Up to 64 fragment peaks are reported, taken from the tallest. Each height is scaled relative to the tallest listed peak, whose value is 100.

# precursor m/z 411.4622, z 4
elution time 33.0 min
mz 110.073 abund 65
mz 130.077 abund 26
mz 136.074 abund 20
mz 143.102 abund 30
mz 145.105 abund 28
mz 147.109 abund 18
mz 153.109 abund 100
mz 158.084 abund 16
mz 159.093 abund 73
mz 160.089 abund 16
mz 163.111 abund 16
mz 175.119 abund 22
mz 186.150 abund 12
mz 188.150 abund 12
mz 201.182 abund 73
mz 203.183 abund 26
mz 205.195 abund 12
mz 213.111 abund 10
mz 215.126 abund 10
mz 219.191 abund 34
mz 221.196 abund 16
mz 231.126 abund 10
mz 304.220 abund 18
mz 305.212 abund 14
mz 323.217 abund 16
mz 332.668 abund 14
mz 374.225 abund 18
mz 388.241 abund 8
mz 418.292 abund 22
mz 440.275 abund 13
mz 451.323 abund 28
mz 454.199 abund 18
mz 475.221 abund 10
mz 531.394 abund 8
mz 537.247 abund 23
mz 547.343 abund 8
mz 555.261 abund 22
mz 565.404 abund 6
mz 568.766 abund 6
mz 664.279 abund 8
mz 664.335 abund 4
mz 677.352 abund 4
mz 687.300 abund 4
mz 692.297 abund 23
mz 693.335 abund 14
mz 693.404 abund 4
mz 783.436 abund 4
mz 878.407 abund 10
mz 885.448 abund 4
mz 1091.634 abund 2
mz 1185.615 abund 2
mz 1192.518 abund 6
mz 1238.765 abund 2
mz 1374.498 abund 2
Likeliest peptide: [iTRAQ8plex]-C[Methylthio]THWAEGGK[iTRAQ8plex]
Reliability: 0.95
Elemental formula: C57[13C]14H111N19[15N]2O19S2 | Error: -1.2 ppm | Share of listed intensity explained: 28%
Explained peaks: 451.323: y1 | 555.261: b2 | 878.407: b4 | 475.221: b5²⁺ | 1192.518: b8 | 374.225: y5-H2O²⁺ | 537.247: b2-H2O | 664.335: a3 | 110.073: immonium H | 159.093: immonium W | 305.212: cleaved tag

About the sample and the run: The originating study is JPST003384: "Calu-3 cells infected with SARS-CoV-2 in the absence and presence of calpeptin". Source species: Homo sapiens. The sample was digested using trypsin. Instrument of acquisition: TripleTOF 5600.